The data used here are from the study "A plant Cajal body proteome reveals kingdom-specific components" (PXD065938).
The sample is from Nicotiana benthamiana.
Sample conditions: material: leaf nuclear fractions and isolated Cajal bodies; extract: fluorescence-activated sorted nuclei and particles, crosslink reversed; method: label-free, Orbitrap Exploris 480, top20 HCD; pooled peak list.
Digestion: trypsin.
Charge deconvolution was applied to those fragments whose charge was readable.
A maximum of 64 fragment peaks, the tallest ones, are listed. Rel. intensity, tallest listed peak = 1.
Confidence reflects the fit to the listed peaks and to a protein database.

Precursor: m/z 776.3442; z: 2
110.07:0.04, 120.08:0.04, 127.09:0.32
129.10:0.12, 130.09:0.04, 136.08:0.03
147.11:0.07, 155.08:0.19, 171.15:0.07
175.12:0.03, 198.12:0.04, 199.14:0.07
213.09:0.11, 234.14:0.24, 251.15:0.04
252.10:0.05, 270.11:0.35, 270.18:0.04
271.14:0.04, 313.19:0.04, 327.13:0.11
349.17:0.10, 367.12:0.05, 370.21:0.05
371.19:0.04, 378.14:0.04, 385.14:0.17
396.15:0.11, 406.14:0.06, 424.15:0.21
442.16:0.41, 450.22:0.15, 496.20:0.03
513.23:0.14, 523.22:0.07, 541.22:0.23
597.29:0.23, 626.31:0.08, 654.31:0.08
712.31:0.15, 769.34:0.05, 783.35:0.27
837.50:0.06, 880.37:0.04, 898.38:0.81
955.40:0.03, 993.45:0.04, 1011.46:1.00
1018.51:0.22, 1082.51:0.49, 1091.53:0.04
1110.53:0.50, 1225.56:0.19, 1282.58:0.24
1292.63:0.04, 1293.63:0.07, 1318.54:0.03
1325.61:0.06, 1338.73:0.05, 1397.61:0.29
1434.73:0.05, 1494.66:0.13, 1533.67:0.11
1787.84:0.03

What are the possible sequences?
GPDGDVIDADFTDSK (confident)

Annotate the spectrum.
147.11 = y1 | 234.14 = y2 | 349.17 = y3 | 450.22 = y4 | 597.29 = y5 | 712.31 = y6 | 783.35 = y7 | 898.38 = y8 | 1011.46 = y9 | 1110.53 = y10 | 1225.56 = y11 | 1282.58 = y12 | 1397.61 = y13 | 1494.66 = y14 | 155.08 = b2 | 270.11 = b3 | 327.13 = b4 | 442.16 = b5 | 541.22 = b6 | 654.31 = b7 | 769.34 = b8 | 955.40 = b10 | 1318.54 = b13 | 129.10 = y1-H2O | 130.09 = y1-NH3 | 880.37 = y8-H2O | 993.45 = y9-H2O | 252.10 = b3-H2O | 424.15 = b5-H2O | 523.22 = b6-H2O | 127.09 = a2 | 513.23 = a6 | 626.31 = a7 | 213.09 = int(PD) | 385.14 = int(PDGD) | 120.08 = F immonium

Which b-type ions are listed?
b2, b3, b4, b5, b6, b7, b8, b10 and b13.

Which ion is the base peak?
At m/z 1011.46 the ion is y9, which denotes the last 9 residues (IDADFTDSK), charge 1+.

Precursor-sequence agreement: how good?
The expected m/z is 776.3441, making the error +0.1 ppm.